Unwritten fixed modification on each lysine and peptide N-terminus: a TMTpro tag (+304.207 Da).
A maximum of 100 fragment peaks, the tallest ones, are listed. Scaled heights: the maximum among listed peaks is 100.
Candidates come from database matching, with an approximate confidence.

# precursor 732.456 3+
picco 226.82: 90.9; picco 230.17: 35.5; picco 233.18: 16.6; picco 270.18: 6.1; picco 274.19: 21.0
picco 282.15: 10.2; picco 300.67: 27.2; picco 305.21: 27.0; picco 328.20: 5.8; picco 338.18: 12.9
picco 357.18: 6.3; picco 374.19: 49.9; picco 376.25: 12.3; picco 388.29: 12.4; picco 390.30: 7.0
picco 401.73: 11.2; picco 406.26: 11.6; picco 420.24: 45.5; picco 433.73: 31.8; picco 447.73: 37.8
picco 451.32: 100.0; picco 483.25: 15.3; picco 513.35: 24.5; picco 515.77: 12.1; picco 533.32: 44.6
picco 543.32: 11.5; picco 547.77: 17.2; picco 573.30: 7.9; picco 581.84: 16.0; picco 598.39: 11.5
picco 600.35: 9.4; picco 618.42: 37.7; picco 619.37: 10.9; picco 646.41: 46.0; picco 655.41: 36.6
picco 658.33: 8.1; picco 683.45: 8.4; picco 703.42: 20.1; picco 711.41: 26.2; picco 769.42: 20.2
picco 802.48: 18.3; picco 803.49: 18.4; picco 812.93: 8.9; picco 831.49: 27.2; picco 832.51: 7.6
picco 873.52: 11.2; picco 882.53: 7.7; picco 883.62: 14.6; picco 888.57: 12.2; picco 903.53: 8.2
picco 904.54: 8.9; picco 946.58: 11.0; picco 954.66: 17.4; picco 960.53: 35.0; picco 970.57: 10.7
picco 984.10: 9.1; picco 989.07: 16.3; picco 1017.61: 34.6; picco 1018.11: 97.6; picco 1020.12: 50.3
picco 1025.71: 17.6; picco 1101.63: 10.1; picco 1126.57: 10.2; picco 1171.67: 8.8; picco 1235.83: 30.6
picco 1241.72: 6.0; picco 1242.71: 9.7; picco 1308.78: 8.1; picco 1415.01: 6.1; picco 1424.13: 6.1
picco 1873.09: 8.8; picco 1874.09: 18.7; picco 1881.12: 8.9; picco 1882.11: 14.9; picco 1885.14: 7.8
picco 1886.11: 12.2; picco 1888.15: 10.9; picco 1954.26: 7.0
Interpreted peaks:
451.32 → y1 +K
883.62 → y2 +K
954.66 → y3 +A
1025.71 → y4 +A
513.35 → y4^2
1235.83 → y6 +PL
618.42 → y6^2
888.57 → y11^2
420.24 → b1 +D
533.32 → b2 +L
646.41 → b3 +L
703.42 → b4 +G
831.49 → b5 +Q
960.53 → b6 +E
1241.72 → b9 +PLA
803.49 → a5
305.21 → tag ion
Proposed sequence: DLLGQEPLAAKK
ID confidence: 99%
Mods: only the fixed ones | Matched intensity: 33% | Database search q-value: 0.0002 | Measured neutral mass: 2194.346 Da | Residues whose order the peaks leave open: P7-L8

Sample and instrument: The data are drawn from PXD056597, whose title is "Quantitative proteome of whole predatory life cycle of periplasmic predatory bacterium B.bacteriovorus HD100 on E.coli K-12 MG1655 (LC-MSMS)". The sample is from Bdellovibrio bacteriovorus HD100. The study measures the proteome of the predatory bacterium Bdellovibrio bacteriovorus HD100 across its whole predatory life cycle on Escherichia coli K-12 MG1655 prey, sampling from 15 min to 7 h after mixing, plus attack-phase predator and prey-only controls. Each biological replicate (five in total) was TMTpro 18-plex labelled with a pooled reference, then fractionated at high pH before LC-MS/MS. Experimental condition: strain: HD100 and K-12 MG1655; material: cell pellet; genotype: wild type; medium: Ca/HEPES buffer. Protease for the digest: trypsin. What were the spectra measured on? Orbitrap Fusion Lumos.